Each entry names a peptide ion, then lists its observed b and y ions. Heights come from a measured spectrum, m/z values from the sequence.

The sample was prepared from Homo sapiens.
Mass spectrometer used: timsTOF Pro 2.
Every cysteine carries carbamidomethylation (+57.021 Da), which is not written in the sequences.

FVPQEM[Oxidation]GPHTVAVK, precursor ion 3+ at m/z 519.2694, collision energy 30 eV
247.144 19 b2
317.218 23 y3
416.287 38 y4
478.255 46 y9^2
517.334 44 y5
542.776 49 y10^2
606.806 41 y11^2
655.332 100 y12^2
705.348 10 b13^2
751.446 33 y7
808.468 52 y8
955.503 19 y9
1084.546 21 y10

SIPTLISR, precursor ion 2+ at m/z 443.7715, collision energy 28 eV
262.151 7 y2
375.235 15 y3
488.319 27 y4
512.308 7 b5
589.367 100 y5
686.420 39 y6

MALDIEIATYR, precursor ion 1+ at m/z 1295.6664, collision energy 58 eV
431.196 8 b4
510.267 22 y4
544.280 21 b5
623.351 84 y5
673.323 22 b6
752.394 34 y6
857.444 34 b8
865.478 100 y7
958.491 21 b9
980.505 12 y8
1093.589 8 y9
1164.626 8 y10